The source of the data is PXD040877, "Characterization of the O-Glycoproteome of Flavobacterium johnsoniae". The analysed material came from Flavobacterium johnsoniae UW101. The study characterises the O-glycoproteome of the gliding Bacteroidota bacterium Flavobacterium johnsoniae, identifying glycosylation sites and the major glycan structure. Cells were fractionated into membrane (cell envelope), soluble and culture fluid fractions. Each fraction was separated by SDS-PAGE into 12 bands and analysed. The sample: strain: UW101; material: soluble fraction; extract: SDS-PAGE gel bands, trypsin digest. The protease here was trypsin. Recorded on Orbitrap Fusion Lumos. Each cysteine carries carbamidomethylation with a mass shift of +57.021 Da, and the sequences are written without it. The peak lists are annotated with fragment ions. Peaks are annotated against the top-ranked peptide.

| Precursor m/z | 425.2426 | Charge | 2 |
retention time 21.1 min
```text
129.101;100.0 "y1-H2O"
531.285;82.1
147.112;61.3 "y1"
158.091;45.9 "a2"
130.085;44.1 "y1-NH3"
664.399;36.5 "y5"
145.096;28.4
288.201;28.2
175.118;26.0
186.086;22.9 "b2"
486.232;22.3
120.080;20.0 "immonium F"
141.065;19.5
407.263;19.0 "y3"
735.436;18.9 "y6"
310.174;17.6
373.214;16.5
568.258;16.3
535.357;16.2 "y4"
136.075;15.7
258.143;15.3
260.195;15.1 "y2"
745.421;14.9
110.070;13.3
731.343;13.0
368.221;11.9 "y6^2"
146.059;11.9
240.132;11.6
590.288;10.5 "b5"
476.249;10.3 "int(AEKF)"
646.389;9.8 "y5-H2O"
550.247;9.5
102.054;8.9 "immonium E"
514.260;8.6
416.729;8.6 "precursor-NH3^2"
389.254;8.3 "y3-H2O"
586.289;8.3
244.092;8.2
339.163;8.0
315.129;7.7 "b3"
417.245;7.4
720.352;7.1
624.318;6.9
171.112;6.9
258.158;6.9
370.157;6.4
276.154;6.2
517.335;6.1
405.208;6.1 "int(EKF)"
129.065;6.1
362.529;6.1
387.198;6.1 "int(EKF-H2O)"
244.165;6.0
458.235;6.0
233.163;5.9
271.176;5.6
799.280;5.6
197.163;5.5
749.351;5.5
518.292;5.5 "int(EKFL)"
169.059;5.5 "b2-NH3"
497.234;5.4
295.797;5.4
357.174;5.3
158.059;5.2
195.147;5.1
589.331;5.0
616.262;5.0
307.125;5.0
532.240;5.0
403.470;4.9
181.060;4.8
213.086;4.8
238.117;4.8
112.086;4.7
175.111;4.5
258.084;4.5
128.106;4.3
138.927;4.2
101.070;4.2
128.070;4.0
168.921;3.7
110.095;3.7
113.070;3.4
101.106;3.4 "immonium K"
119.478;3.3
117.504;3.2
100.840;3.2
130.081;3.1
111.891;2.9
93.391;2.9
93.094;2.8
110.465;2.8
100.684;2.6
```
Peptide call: NAEKFLK, probability 99%
PTMs: none; Precursor error: -5.8 ppm; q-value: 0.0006; Measured neutral mass: 848.471 Da; Residues whose order the peaks leave open: none